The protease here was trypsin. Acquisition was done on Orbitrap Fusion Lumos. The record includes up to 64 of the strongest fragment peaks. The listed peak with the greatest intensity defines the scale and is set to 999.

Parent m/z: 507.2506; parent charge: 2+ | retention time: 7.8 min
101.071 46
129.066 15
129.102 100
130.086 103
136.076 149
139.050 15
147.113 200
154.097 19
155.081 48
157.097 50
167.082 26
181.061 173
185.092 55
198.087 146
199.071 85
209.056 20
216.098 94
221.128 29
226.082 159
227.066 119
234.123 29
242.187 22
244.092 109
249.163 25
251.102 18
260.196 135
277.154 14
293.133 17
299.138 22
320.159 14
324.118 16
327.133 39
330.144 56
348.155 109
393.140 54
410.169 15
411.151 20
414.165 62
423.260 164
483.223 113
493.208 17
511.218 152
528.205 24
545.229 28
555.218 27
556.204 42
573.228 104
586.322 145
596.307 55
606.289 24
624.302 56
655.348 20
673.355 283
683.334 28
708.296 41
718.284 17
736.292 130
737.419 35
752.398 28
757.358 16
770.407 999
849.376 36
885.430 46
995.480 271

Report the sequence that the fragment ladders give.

Neutral precursor mass: 1012.487 Da, from m/z 507.2506 at charge 2+.

y-ion ladder, read starting at the C-terminus, from H2O plus a proton (19.018):
y1 147.113: +128.095 = K
y2 260.196: +113.083 = L/I
y3 423.260: +163.064 = Y
y4 586.322: +163.062 = Y
y5 673.355: +87.033 = S
y6 770.407: +97.052 = P
y7 885.430: +115.023 = D
Subtracting the last y ion from MH+: 128.06 = Q

The peptide assignment is QDPSYYLK, for which the calculated mass is 1012.487 Da. Note that the steps do not separate L from I.

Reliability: 0.99
Assigned peaks: 101.07 = a1 | 129.10 = y1-H2O | 130.09 = y1-NH3 | 136.08 = imm(Y) | 147.11 = y1 | 157.10 = internal-PS-CO | 167.08 = internal-PS-H2O | 185.09 = internal-PS | 216.10 = a2 | 226.08 = b2-H2O | 227.07 = b2-NH3 | 242.19 = y2-H2O | 244.09 = b2 | 251.10 = internal-SY | 260.20 = y2 | 277.15 = internal-YL | 299.14 = internal-YY-CO | 324.12 = b3-NH3 | 327.13 = internal-YY | 330.14 = internal-PSY-H2O | 348.16 = internal-PSY | 410.17 = b4-H2O | 411.15 = b4-NH3 | 414.17 = internal-SYY | 423.26 = y3 | 511.22 = internal-PSYY | 573.23 = b5-H2O | 586.32 = y4 | 624.30 = internal-PSYYL | 655.35 = y5-H2O | 673.36 = y5 | 736.29 = b6-H2O | 752.40 = y6-H2O | 770.41 = y6 | 849.38 = b7-H2O | 885.43 = y7